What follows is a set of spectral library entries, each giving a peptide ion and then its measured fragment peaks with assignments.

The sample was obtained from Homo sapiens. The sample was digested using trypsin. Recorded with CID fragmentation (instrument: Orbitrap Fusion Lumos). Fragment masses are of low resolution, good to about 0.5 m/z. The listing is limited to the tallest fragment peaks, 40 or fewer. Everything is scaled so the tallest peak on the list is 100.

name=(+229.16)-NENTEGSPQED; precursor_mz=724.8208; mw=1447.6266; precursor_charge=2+
226.1  3 | 245.1  2 | 263.1  1 <y(2)> | 355.1  10 | 373.2  1 <y(3)-H2O>
470.3  3 <y(4)-H2O> | 471.3  3 | 473.3  1 <b(2)> | 488.3  65 <y(4)> | 499.2  2
575.3  5 <y(5)> | 584.8  2 | 587.4  4 <b(3)> | 593.9  2 | 614.3  2 <y(6)-H2O>
632.3  17 <y(6)> | 649.5  12 | 658.4  40 | 688.4  7 <b(4)> | 707.1  9
715.9  21 <prec-H2O^2> | 761.4  5 <y(7)> | 817.5  25 <b(5)> | 862.4  3 <y(8)> | 874.5  6 <b(6)>
886.6  2 | 943.5  4 <b(7)-H2O> | 944.5  2 | 960.7  1 | 961.5  100 <b(7)>
1186.6  10 <b(9)>
$$$$
Match confidence: 99%

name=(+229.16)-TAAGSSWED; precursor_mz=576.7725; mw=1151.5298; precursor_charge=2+
245.1  8 <y(2)-H2O> | 263.1  5 <y(2)> | 316.2  4 | 355.2  2 | 376.3  2
402.3  5 <b(2)> | 403.2  3 | 431.6  2 | 436.8  13 | 445.7  16
449.2  5 <y(3)> | 451.8  10 | 473.3  4 <b(3)> | 492.3  2 | 496.3  2
501.2  7 | 510.3  100 | 530.4  2 <b(4)> | 536.2  5 <y(4)> | 540.8  2
541.8  4 | 543.9  2 | 544.9  31 | 547.2  2 | 555.3  2
556.2  3 | 558.8  5 | 560.2  2 | 560.8  7 | 561.8  2
565.0  1 | 567.8  14 <prec-H2O^2> | 617.4  9 <b(5)> | 618.3  2 <b(5) 13C> | 623.3  1
680.3  3 <y(6)> | 686.4  2 <b(6)-H2O> | 704.4  16 <b(6)> | 751.3  4 <y(7)> | 890.5  33 <b(7)>
$$$$
Match confidence: 99%

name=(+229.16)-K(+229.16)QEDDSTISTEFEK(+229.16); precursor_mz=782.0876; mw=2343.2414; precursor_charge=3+
376.3  21 <y(1)> | 422.9  8 <b(3)^2> | 480.5  47 <b(4)^2> | 505.4  22 <y(2)> | 538.1  100 <b(5)^2>
581.7  12 <b(6)^2> | 610.4  8 | 617.8  9 | 623.2  36 | 632.2  56 <b(7)^2>
652.4  47 <y(3)> | 653.4  17 <y(3) 13C> | 674.7  16 | 679.8  29 | 688.8  55 <b(8)^2>
723.3  32 | 732.3  36 <b(9)^2> | 750.6  48 | 751.7  8 | 752.5  22
763.5  8 <y(4)-H2O> | 764.7  29 | 767.7  9 | 770.5  27 | 838.5  21
846.9  12 <b(11)^2> | 847.5  40 | 882.6  19 <y(5)> | 883.5  14 <y(5) 13C> | 921.1  20
969.6  40 <y(6)> | 970.6  34 | 985.6  22 | 1058.7  8 | 1094.4  35
1095.4  19 | 1096.1  15 | 1270.7  12 <y(9)> | 1271.7  20 | 1386.7  8
$$$$
Match confidence: 99%

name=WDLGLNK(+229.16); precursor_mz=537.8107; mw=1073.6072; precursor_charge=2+
285.1  11 <b(2)-NH3> | 302.2  28 <b(2)> | 376.4  29 <y(1)> | 387.3  42 <a(3) or y(5)^2> | 399.3  5
401.5  6 | 415.2  17 <b(3)> | 444.5  5 | 454.2  8 | 458.1  12
472.3  16 <b(4) or y(2)-H2O> | 473.4  15 | 474.4  5 | 484.3  6 | 485.3  5
490.4  97 <y(2)> | 515.4  8 | 520.1  14 | 521.1  21 | 522.2  5
526.1  5 | 529.2  100 <prec-H2O^2> | 557.3  11 | 567.4  6 <b(5)-H2O> | 568.3  8 <b(5)-NH3>
569.6  17 | 570.3  20 | 572.5  9 | 573.5  10 | 585.4  39 <b(5)>
603.5  21 <y(3)> | 660.5  57 <y(4)> | 682.4  5 <b(6)-NH3> | 689.4  8 | 697.4  6
699.4  11 <b(6)> | 773.6  28 <y(5)> | 801.5  7 | 802.4  6 | 870.5  5 <y(6)-H2O>
$$$$
Match confidence: 99%

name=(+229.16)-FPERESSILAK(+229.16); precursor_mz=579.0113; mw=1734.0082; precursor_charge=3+
370.3  6 | 375.3  2 | 376.3  45 <y(1)> | 377.3  2 <b(1)> | 379.3  6
429.4  3 <y(2)-H2O> | 444.8  24 <b(5)^2> | 446.4  1 | 447.3  55 <y(2)> | 448.4  3 <y(2) 13C>
472.3  1 | 479.3  2 | 488.3  6 <b(6)^2> | 513.8  12 | 522.9  11 <b(7)-H2O^2>
531.9  2 <b(7)^2> | 536.7  1 | 541.4  2 | 542.4  4 <y(3)-H2O> | 560.4  46 <y(3)>
561.4  4 <y(3) 13C> | 567.0  6 <y(8)^2> | 570.2  2 | 571.0  1 | 588.4  18 <b(8)^2>
620.4  1 | 636.0  1 | 644.2  1 | 645.0  100 <b(9)^2> | 673.5  2 <y(4)>
679.8  2 | 680.5  79 | 686.4  2 | 689.1  1 | 757.4  10
758.4  1 | 811.5  4 | 888.6  3 <b(5)> | 1044.6  11 <b(7)-H2O> | 1045.6  1
$$$$
Match confidence: 99%